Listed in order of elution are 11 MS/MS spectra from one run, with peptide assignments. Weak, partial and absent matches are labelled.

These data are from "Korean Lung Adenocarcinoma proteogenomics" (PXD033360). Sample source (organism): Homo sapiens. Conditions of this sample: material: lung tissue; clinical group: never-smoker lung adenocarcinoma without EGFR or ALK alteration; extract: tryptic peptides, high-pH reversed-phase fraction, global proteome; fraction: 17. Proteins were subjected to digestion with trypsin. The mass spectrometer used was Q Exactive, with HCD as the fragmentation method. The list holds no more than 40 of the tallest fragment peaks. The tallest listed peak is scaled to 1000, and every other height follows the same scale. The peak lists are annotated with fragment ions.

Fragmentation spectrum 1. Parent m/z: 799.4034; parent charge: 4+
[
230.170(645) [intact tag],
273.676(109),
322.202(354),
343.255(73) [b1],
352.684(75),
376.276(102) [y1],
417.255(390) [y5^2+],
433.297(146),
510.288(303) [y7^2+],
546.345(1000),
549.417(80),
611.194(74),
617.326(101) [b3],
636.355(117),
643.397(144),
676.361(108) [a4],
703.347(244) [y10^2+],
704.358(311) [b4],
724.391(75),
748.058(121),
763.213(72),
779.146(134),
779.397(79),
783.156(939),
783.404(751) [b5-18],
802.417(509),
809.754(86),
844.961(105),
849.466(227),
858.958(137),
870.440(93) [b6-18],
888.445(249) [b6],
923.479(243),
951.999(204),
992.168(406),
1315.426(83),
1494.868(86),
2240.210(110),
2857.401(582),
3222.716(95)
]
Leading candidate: [TMT6plex]-LC[Carbamidomethyl]NSPSPQM[Oxidation]N[Deamidated]GK[TMT6plex]PC[Carbamidomethyl]EGEARETK[TMT6plex]
Probability: 0.60
Also possible: [TMT6plex]-LC[Carbamidomethyl]NSPSPQM[Oxidation]NGK[TMT6plex]PC[Carbamidomethyl]EGEARETK[TMT6plex] selected as M+1 (0.20); something unlisted (0.20)
The 1 Da shift has two readings: isotope or deamidation.

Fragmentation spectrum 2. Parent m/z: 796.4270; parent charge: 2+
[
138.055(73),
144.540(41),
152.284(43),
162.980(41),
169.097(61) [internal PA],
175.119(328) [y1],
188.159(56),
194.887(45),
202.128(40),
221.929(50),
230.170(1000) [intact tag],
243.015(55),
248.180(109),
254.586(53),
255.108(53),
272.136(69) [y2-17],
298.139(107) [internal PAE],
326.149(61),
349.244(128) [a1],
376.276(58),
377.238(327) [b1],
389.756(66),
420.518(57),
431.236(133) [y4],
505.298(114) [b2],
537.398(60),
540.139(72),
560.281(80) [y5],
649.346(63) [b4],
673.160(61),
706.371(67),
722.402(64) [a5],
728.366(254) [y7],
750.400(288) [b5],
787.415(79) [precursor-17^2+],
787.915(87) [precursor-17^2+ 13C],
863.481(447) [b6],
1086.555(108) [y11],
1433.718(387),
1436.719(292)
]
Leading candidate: [TMT6plex]-FQGSTLPAEAANR selected as M+1
Probability: 0.99
Molecular formula: C66[13C]4H112N19[15N]O22
Monoisotopic mass: 1589.8365 Da
Protein's organism: Homo sapiens

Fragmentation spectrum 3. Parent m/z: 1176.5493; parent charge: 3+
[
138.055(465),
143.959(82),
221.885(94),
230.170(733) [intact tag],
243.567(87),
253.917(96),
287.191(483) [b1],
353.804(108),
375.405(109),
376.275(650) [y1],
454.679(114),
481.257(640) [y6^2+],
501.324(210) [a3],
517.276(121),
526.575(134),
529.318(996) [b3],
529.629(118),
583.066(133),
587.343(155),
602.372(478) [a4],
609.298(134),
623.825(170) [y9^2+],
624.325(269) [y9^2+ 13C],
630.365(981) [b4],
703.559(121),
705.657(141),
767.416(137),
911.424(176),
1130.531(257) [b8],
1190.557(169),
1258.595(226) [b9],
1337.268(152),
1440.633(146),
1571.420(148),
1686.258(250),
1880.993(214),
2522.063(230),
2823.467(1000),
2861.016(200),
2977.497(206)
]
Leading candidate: [TMT6plex]-GIETPQC[Carbamidomethyl]DQSTGQC[Carbamidomethyl]VC[Carbamidomethyl]VEGVEGPRC[Carbamidomethyl]DK[TMT6plex] selected as M+3
Probability: 0.90
Molecular formula: C136[13C]8H236N40[15N]2O52S4
Monoisotopic mass: 3523.6206 Da
Protein's organism: Homo sapiens

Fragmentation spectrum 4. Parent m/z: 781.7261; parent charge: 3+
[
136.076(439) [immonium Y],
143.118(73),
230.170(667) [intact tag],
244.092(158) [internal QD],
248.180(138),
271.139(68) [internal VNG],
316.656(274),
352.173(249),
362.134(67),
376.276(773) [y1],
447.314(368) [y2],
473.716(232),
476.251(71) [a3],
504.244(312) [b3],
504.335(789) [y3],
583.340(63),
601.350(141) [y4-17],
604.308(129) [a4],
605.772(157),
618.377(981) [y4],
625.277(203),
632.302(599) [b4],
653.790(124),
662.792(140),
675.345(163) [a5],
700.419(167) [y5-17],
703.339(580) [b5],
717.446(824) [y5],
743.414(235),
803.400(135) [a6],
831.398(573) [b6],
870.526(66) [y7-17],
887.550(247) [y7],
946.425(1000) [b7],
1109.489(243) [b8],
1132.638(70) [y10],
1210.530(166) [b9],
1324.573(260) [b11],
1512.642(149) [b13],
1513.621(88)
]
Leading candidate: [TMT6plex]-GGC[Carbamidomethyl]QAQDYTGGMGIVNGAK[TMT6plex] selected as M+1
Probability: 0.99
Molecular formula: C92[13C]8H162N26[15N]2O32S2
Monoisotopic mass: 2341.1560 Da
Protein's organism: Homo sapiens

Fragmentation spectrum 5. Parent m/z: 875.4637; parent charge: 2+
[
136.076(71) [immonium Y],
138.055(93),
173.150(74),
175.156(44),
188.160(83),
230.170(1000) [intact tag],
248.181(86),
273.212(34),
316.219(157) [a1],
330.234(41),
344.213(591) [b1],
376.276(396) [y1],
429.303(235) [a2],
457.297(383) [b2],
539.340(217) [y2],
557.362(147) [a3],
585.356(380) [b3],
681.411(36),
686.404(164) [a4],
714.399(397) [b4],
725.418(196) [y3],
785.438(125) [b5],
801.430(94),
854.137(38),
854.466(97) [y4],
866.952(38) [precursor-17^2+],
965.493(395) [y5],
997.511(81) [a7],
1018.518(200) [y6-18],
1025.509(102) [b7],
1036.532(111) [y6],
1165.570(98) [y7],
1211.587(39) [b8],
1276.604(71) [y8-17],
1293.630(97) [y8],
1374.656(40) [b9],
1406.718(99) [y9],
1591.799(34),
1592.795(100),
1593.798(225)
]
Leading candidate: [TMT6plex]-NLQEAE[Dehydrated]EWYK[TMT6plex]
Probability: 0.85
Also possible: something unlisted (0.15)
Molecular formula: C75[13C]8H122N16[15N]2O23
Monoisotopic mass: 1748.9139 Da

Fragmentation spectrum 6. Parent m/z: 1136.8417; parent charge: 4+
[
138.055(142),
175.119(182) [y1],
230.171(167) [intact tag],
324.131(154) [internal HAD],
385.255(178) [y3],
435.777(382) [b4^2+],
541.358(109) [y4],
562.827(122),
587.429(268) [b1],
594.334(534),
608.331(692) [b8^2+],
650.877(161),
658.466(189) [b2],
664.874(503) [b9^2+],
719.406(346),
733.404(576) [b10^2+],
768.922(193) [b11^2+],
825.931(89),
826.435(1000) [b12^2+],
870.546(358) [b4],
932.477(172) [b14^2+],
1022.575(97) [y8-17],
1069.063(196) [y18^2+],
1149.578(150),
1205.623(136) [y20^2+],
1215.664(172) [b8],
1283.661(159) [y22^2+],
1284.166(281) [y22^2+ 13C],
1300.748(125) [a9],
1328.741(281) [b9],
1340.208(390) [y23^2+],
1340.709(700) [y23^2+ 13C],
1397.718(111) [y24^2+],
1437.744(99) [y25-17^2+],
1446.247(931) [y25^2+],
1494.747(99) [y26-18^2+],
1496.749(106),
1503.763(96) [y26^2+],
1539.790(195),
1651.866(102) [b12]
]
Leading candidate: [TMT6plex]-K[TMT6plex]APDAGGC[Carbamidomethyl]LHADPDLGVLC[Carbamidomethyl]PTGC[Carbamidomethyl]QLQEALLQQERPIR selected as M+2
Probability: 0.90
Molecular formula: C188[13C]8H323N55[15N]2O60S3
Monoisotopic mass: 4541.3347 Da
Protein's organism: Homo sapiens

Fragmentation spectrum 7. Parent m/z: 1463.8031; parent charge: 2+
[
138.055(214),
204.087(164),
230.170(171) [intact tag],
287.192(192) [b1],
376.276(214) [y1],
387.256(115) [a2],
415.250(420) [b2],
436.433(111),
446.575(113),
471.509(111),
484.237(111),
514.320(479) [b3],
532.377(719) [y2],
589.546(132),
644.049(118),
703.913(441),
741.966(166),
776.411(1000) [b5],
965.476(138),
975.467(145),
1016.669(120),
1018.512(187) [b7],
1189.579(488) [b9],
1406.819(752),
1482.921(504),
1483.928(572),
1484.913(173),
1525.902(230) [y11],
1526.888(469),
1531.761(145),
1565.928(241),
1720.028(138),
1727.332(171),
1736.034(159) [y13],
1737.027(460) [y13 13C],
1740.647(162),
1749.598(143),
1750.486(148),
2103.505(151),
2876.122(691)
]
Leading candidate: [TMT6plex]-GQVFDQNGNPLPNVIVEVQDRK[TMT6plex] selected as M+2
Probability: 0.85
Also possible: something unlisted (0.15)
Molecular formula: C123[13C]8H212N34[15N]2O39
Monoisotopic mass: 2923.5921 Da
Protein's organism: Homo sapiens

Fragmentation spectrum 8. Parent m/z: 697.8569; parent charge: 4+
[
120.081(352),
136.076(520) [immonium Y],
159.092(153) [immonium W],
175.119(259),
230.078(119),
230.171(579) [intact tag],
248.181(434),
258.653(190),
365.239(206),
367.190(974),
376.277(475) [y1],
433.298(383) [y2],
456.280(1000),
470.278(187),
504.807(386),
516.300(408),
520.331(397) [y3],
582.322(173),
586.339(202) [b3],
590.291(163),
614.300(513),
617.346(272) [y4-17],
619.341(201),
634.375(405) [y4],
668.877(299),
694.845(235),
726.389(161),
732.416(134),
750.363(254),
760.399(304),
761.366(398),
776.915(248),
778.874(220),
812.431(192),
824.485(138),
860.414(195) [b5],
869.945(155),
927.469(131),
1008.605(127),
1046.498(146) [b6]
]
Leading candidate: [TMT6plex]-EQVC[Carbamidomethyl]NWLM[Oxidation]EQGLGSYLNSGK[TMT6plex] selected as M+1
Probability: 0.90
Molecular formula: C115[13C]8H193N29[15N]2O38S2
Monoisotopic mass: 2786.3773 Da
Protein's organism: Homo sapiens

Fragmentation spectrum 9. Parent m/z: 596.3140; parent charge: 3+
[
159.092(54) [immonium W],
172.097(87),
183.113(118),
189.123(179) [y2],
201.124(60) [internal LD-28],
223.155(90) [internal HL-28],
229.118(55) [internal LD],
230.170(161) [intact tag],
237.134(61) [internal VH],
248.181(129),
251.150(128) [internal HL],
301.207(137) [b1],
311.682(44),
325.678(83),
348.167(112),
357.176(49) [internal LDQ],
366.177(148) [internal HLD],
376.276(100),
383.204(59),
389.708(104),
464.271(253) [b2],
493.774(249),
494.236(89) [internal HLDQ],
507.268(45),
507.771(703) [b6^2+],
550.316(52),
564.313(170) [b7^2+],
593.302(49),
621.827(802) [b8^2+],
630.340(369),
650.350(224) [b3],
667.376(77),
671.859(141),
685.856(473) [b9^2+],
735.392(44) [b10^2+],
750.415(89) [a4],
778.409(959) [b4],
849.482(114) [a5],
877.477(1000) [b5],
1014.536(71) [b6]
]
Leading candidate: [TMT6plex]-AYWQVHLDQVEVA
Probability: 0.99
Molecular formula: C80[13C]4H124N19[15N]O23
Monoisotopic mass: 1785.9253 Da
Protein's organism: Homo sapiens

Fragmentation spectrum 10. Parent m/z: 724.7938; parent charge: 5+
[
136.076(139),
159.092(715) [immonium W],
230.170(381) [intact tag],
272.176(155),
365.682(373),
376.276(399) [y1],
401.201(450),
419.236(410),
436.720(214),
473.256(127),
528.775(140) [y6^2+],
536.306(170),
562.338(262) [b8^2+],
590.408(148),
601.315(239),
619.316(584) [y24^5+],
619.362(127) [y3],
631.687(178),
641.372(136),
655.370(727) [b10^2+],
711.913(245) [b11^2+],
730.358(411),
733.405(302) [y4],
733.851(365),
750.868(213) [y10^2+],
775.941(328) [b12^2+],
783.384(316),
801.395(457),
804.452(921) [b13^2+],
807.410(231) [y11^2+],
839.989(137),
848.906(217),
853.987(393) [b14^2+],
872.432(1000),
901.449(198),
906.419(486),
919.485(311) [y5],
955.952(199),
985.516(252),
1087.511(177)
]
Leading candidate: [TMT6plex]-VVVRPVEDGEIQGVWLLTEVDHWNNEK[TMT6plex] selected as M+1
Probability: 0.99
Molecular formula: C158[13C]8H258N40[15N]2O48
Monoisotopic mass: 3617.9248 Da
Protein's organism: Homo sapiens

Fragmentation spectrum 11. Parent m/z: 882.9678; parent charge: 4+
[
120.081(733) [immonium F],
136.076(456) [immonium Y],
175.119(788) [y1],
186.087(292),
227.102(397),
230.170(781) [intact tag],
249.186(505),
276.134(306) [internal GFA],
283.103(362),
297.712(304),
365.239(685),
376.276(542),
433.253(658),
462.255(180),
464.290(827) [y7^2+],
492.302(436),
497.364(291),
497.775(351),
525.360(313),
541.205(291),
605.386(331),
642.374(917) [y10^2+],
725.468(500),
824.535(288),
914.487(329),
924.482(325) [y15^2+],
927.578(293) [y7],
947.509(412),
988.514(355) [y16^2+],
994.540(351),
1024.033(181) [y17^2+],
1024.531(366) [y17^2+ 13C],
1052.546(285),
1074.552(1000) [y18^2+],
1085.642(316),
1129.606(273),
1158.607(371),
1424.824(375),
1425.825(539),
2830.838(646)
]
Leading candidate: [TMT6plex]-NGQGFALVYSITAQSTFNDLQDLREQILR selected as M+2
Probability: 0.80
Also possible: [TMT6plex]-N[Deamidated]GQGFALVYSITAQSTFNDLQDLREQILR selected as M+1 (0.10)
The 1 Da shift has two readings: isotope or deamidation.